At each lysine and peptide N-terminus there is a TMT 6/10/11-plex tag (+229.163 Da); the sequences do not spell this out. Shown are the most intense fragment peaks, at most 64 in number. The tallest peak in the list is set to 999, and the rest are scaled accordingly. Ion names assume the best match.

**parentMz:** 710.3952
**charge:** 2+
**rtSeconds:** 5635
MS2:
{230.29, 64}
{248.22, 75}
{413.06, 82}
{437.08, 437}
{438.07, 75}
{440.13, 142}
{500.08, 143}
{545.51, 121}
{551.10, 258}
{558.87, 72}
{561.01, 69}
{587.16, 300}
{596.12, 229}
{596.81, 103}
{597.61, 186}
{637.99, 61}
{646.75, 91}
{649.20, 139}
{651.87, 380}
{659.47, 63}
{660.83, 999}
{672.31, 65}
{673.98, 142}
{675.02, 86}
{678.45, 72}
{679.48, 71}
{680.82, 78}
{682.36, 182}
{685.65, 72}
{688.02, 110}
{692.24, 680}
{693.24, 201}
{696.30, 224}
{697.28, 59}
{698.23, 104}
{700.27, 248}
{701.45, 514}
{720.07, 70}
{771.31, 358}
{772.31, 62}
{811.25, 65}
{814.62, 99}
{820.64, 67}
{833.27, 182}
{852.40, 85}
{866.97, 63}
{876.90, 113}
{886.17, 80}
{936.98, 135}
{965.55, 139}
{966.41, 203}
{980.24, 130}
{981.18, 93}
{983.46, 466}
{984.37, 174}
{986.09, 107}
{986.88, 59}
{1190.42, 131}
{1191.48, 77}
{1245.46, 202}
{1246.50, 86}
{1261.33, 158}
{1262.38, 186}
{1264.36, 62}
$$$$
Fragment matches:
| m/z | ion |
|---|---|
| 437.08 | y3 +FDR |
| 649.20 | y5 +PD |
| 720.07 | y6 +A |
| 833.27 | y7 +L |
| 980.24 | y8 +F |
| 440.13 | b2 +PL |
| 587.16 | b3 +F |
| 700.27 | b4 +L |
| 771.31 | b5 +A |
| 983.46 | b7 +PD |
| 1245.46 | b9 +FD |
| 682.36 | b4-H2O |
| 672.31 | a4 |
| 701.45 | precursor-H2O++ |
| 438.07 | y3 isotope |
| 772.31 | b5 isotope |
| 981.18 | y8 isotope |
| 984.37 | b7 isotope |
| 1246.50 | b9 isotope |
Assignment: PLFLAPDFDR
Probability: 99%
Elemental formula: C65[13C]4H103N14[15N]O17 | Precursor error: -0.2 ppm | Backbone bonds with an ion: 6 of 9 | Taxon: Homo sapiens | Precursor neutral mass: 1418.776 Da

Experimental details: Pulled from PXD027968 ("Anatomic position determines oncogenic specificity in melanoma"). Species sampled: Homo sapiens. Sample conditions: strain: WM3918; material: melanoma cells; genotype: CRKL overexpression; extract: anti-V5 immunoprecipitation; multiplexed groups: V5-tagged CRKL bait (6 replicates) and untagged CRKL control (5 replicates). Digestion was done with trypsin. Instrument = Orbitrap Fusion Lumos; fragmentation = CID. Expect fragment mass errors of up to 0.5 m/z.